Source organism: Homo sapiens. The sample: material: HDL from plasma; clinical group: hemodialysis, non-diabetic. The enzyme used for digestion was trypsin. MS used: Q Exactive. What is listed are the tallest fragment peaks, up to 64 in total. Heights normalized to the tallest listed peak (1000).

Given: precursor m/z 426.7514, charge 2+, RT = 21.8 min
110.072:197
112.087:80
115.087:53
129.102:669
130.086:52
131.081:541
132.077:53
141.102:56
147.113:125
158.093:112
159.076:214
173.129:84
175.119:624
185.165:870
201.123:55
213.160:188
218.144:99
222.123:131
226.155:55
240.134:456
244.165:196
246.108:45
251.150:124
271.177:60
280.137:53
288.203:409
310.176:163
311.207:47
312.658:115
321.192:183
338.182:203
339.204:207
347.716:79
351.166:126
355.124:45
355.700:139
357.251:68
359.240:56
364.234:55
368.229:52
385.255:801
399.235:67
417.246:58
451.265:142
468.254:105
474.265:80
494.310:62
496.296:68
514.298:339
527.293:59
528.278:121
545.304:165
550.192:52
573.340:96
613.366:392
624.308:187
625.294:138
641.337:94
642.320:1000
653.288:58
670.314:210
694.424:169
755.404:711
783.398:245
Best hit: Q(-17.03)KVEPLR
Confidence: 65%
Not ruled out: something unlisted, 35%
Measured neutral mass: 851.488 Da
Fragment matches: 112.087 (immonium R-NH3), 158.093 (y1-NH3), 175.119 (y1), 222.123 (b2-H2O), 240.134 (b2), 271.177 (y2-NH3), 288.203 (y2), 311.207 (a3), 321.192 (b3-H2O), 339.204 (b3), 368.229 (y3-NH3), 385.255 (y3), 514.298 (y4), 613.366 (y5)